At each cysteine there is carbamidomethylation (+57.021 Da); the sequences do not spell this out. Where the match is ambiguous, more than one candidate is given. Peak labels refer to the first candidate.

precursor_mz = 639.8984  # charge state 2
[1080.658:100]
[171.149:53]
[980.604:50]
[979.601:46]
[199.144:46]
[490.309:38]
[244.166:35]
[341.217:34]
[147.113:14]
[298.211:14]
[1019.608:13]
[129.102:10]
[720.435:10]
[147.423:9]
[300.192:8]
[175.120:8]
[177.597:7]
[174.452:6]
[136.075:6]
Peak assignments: 129.10 (y1-H2O), 147.11 (y1), 171.15 (a2), 199.14 (b2), 300.19 (b3), 490.31 (y8^2+), 979.60 (y8), 980.60 (y8 isotope), 1019.61 (b9), 1080.66 (y9)
Best match: VVTPQRPIQIK (good, 90%)
Molecular formula: C58H103N17O15; Theoretical neutral mass: 1277.7820 Da; Precursor mass error: +0.2 ppm; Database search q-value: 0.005; Source protein: Zinc finger protein Xfin-like (LOC113504581, A0A7E5WRG6); Position in protein: 284-294; Protein's organism: Trichoplusia ni; Neutral mass: 1277.782 Da

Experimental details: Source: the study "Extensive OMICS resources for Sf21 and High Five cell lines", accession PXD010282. Organisms in this study: Spodoptera frugiperda and Trichoplusia ni. Conditions of this sample: strain: High Five; material: cells; extract: tryptic peptides, high pH reversed-phase prefractionated; method: MaxQuant Andromeda peak list, HCD FTMS. The digestion used trypsin. Where isotope peaks gave a fragment's charge, it was converted to its singly charged m/z.